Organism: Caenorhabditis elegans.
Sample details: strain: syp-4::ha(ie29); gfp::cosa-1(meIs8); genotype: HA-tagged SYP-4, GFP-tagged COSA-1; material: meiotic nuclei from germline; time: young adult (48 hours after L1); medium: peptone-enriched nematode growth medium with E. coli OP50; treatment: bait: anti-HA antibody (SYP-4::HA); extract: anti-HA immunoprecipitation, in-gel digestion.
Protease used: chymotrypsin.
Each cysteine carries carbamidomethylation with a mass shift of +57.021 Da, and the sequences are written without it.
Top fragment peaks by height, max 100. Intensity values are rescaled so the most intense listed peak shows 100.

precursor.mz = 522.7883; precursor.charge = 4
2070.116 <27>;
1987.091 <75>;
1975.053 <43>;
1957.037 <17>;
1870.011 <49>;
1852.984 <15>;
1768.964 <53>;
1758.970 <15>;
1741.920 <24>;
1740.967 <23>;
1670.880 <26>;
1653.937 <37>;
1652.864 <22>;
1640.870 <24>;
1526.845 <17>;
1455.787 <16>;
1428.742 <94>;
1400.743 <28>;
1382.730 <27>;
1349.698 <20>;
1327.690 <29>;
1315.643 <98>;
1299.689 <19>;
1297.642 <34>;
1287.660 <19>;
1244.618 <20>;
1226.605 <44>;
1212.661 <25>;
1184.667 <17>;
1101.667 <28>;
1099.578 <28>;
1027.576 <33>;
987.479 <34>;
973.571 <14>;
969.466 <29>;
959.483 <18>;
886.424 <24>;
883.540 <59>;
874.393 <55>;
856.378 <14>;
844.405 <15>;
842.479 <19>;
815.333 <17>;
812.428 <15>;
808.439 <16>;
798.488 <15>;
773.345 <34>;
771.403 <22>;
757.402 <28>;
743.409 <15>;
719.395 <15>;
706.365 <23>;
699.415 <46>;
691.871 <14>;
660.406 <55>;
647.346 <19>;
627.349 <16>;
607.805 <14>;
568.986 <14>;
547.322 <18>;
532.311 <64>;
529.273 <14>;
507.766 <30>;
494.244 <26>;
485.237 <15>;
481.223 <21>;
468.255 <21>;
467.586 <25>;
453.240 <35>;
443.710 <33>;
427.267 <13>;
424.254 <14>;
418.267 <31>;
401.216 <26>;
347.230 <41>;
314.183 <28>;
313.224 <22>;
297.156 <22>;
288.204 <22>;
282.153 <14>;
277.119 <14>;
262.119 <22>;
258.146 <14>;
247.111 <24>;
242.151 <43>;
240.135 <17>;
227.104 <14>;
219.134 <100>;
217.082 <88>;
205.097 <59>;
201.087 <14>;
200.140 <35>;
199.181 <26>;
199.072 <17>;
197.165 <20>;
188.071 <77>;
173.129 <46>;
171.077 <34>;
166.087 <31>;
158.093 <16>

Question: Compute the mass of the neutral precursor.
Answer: 2087.124 Da, found by subtracting 1.00728 from the m/z and multiplying the difference by 4.

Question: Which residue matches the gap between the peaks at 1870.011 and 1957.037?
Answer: They sit 87.026 apart, and that matches serine (S) (residue mass 87.032).

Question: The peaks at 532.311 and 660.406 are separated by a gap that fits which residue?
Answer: The spacing of 128.095 matches lysine (K), whose residue mass is 128.095.

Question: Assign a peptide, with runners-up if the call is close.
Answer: {"TDEDREKIKEAIKNAKSL": 0.99}

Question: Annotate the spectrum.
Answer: 199.07 is b2-H2O, 217.08 is b2, 219.13 is y2, 258.15 is y5-NH3²⁺, 313.22 is int(AIK), 314.18 is int(KNA), 347.23 is y3, 401.22 is int(NAKS), 418.27 is y4, 427.27 is int(AIKN), 485.24 is b8-H2O²⁺, 494.24 is b8²⁺, 529.27 is int(DREK), 532.31 is y5, 660.41 is y6, 706.37 is b12-NH3²⁺, 856.38 is b7-H2O, 874.39 is b7, 959.48 is a8, 969.47 is b8-H2O, 973.57 is y9, 987.48 is b8, 1101.67 is y10, 1226.61 is b10-H2O, 1244.62 is b10, 1287.66 is a11, 1297.64 is b11-H2O, 1315.64 is b11, 1400.74 is a12, 1428.74 is b12, 1652.86 is b14-H2O, 1670.88 is b14, 1741.92 is b15, 1852.98 is b16-NH3, 1870.01 is b16, 1957.04 is b17, 1987.09 is y17

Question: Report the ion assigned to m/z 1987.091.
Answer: The m/z 1987.091 peak is y17, meaning the last 17 residues (DEDREKIKEAIKNAKSL), charge 1+.